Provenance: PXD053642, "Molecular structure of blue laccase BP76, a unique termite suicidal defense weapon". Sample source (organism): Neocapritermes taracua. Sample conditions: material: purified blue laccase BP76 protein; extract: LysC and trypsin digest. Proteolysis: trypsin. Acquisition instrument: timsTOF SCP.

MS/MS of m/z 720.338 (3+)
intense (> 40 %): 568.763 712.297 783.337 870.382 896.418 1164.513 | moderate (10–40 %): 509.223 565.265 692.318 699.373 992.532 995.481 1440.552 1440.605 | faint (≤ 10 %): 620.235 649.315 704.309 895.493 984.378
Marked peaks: 565.265 (y4+) | 712.297 (y5+ +M[Oxidation]) | 783.337 (y6+ +A) | 896.418 (y7+ +I) | 995.481 (y8+ +V) | 870.382 (b7+) | 509.223 (b8++ +F) | 1164.513 (b9+ +F)
Sequence: FHLHGYDFFVIAM[Oxidation]DQFR
Confidence in the match: probable, 90%
Mods: oxidation on M13
Molecular formula: C103H139N25O25S
Calculated mass: 2158.0095 Da
Backbone bonds with an ion: 7 of 16
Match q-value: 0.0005
Cleavage: one end was not made by the enzyme
Residues whose order the peaks leave open: F1-D7, D14-R17